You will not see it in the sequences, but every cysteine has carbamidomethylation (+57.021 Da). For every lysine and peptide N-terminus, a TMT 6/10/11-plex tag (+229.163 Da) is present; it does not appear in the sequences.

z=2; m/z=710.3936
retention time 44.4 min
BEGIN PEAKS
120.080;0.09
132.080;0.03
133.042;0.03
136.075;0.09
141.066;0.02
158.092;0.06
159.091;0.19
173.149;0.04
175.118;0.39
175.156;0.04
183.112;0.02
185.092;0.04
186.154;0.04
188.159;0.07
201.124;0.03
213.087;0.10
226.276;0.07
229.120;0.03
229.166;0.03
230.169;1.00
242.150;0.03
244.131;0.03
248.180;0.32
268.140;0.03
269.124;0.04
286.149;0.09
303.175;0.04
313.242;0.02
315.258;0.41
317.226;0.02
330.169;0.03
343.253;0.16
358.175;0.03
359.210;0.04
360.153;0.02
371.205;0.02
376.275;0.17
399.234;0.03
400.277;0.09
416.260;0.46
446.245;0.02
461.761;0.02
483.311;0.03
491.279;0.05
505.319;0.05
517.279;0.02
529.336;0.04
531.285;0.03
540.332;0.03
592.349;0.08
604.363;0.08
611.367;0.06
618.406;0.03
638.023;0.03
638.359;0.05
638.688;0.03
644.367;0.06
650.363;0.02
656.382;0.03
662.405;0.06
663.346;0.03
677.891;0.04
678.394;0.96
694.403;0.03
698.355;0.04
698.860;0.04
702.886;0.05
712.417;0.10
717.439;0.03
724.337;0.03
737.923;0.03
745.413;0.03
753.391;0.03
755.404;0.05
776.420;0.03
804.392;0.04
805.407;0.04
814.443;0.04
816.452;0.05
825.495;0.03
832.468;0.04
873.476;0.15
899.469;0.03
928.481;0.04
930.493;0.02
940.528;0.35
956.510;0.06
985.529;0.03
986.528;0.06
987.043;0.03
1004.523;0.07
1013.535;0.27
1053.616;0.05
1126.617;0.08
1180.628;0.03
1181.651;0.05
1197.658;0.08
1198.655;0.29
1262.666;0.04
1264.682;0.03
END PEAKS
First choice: IGM[Oxidation]GATLDIQR - 0.99
Chemical formula: C57[13C]4H107N16[15N]O19S; Theoretical neutral mass: 1418.7754 Da; Precursor error: -2.0 ppm; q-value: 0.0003; Source protein: Ubiquitin-associated domain-containing protein 2 (UBAC2, Q8NBM4); Protein's organism: Homo sapiens; Observed mass: 1418.773 Da; Order not fixed by the main ion series: none
Marked peaks:
y1-NH3+ 158.09
y1+ 175.12
cleaved tag 230.17
y2-NH3+ 286.15
y2+ 303.18
a1+ 315.26
b1+ 343.25
y3-NH3+ 399.23
b2+ 400.28
y3+ 416.26
b3-CH4SO+ 483.31
y4+ 531.29
b4-CH4SO+ 540.33
b5-CH4SO+ 611.37
y5+ 644.37
prec-CH4SO++ 678.39
b6-CH4SO+ 712.42
y6+ 745.41
b6+ 776.42
y7+ 816.45
b7-CH4SO+ 825.50
y8+ 873.48
b8-CH4SO+ 940.53
y9-CH4SO+ 956.51
b8-H2O+ 986.53
b8+ 1004.52
y10-CH4SO+ 1013.54
b9-CH4SO+ 1053.62

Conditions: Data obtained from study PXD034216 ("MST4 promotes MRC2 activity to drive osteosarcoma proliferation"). This one is from Homo sapiens. Conditions of this sample: strain: SaOS-2; material: osteosarcoma cells; tmt mix: MST4 overexpression and empty vector control, three replicates each. Protein cleavage by trypsin. Measured on Orbitrap Fusion (HCD).